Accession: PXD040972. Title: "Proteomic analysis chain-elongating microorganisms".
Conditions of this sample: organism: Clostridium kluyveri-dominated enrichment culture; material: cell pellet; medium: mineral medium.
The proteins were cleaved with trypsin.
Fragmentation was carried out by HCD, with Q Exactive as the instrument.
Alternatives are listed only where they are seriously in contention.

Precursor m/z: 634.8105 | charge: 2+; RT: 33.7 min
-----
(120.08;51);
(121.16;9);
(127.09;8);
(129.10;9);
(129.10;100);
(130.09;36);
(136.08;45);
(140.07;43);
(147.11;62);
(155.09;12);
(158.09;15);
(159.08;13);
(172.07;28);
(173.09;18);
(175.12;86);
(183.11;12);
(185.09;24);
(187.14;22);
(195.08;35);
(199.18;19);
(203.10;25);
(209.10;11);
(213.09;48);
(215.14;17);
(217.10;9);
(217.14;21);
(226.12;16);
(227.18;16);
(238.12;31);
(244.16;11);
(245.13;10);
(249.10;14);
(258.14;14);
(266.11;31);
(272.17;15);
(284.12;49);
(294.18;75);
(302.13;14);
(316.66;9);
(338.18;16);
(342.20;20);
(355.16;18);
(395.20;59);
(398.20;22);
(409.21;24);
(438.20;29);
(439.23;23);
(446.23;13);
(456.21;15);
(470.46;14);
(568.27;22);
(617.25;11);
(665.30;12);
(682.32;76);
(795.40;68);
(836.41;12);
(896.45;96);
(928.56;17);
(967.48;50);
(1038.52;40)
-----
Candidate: ETAATLNETYR, probability 0.99
Modified residues: none
Chemical formula: C53H85N15O21
Theoretical neutral mass: 1267.6044 Da
Share of listed intensity explained: 45%
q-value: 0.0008
Fragment assignments: immonium Y = 136.08, y1-NH3 = 158.09, internal TA = 173.09, y1 = 175.12, internal TL-CO = 187.14, a2 = 203.10, b2-H2O = 213.09, internal TL = 215.14, b3-H2O = 284.12, b3 = 302.13, y2 = 338.18, b4-H2O = 355.16, y6++ = 398.20, y3 = 439.23, b5-H2O = 456.21, y4 = 568.27, y5 = 682.32, y6 = 795.40, y7 = 896.45, y8 = 967.48, y9 = 1038.52